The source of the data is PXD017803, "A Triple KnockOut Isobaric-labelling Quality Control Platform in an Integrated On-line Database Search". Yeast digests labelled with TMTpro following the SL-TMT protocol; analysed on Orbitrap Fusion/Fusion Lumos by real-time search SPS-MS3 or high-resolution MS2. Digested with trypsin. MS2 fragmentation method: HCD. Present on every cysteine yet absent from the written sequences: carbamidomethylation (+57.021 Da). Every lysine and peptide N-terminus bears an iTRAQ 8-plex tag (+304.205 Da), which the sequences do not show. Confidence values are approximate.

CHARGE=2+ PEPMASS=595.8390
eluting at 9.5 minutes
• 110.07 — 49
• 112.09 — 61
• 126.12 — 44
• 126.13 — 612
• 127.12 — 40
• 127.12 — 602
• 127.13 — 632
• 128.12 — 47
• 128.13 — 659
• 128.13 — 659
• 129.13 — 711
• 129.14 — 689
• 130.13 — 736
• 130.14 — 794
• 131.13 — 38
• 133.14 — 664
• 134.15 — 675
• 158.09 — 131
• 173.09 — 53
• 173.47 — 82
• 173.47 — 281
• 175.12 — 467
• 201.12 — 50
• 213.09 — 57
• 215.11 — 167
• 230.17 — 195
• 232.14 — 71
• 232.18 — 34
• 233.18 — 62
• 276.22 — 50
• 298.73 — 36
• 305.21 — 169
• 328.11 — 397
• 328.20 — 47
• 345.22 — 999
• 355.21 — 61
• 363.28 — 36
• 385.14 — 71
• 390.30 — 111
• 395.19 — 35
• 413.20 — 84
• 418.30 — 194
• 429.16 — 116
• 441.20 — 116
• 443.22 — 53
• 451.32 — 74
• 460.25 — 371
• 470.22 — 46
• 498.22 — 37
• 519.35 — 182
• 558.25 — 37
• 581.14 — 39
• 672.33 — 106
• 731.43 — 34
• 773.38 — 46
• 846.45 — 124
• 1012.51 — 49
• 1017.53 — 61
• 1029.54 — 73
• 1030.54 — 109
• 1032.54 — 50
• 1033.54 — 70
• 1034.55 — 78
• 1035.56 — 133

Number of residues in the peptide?
Number of residues: 8.

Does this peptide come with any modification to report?
Modifications to report: none.

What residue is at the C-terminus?
Arginine, i.e. R.

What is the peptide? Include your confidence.
LTPDDIGR (confidence 99%)

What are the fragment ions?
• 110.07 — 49 none
• 112.09 — 61 immonium R-NH3
• 126.12 — 44 none
• 126.13 — 612 none
• 127.12 — 40 none
• 127.12 — 602 none
• 127.13 — 632 none
• 128.12 — 47 none
• 128.13 — 659 none
• 128.13 — 659 none
• 129.13 — 711 none
• 129.14 — 689 none
• 130.13 — 736 none
• 130.14 — 794 none
• 131.13 — 38 none
• 133.14 — 664 none
• 134.15 — 675 none
• 158.09 — 131 y1-NH3
• 173.09 — 53 none
• 173.47 — 82 none
• 173.47 — 281 none
• 175.12 — 467 y1
• 201.12 — 50 none
• 213.09 — 57 none
• 215.11 — 167 y2-NH3
• 230.17 — 195 none
• 232.14 — 71 y2
• 232.18 — 34 none
• 233.18 — 62 none
• 276.22 — 50 none
• 298.73 — 36 none
• 305.21 — 169 cleaved tag
• 328.11 — 397 internal PDD
• 328.20 — 47 y3-NH3
• 345.22 — 999 y3
• 355.21 — 61 none
• 363.28 — 36 none
• 385.14 — 71 none
• 390.30 — 111 a1
• 395.19 — 35 none
• 413.20 — 84 none
• 418.30 — 194 b1
• 429.16 — 116 internal TPDD
• 441.20 — 116 internal PDDI
• 443.22 — 53 y4-NH3
• 451.32 — 74 none
• 460.25 — 371 y4
• 470.22 — 46 none
• 498.22 — 37 internal PDDIG
• 519.35 — 182 b2
• 558.25 — 37 y5-NH3
• 581.14 — 39 none
• 672.33 — 106 y6
• 731.43 — 34 b4
• 773.38 — 46 y7
• 846.45 — 124 b5
• 1012.51 — 49 none
• 1017.53 — 61 none
• 1029.54 — 73 none
• 1030.54 — 109 none
• 1032.54 — 50 none
• 1033.54 — 70 none
• 1034.55 — 78 none
• 1035.56 — 133 none

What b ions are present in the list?
b1, b2, b4 and b5.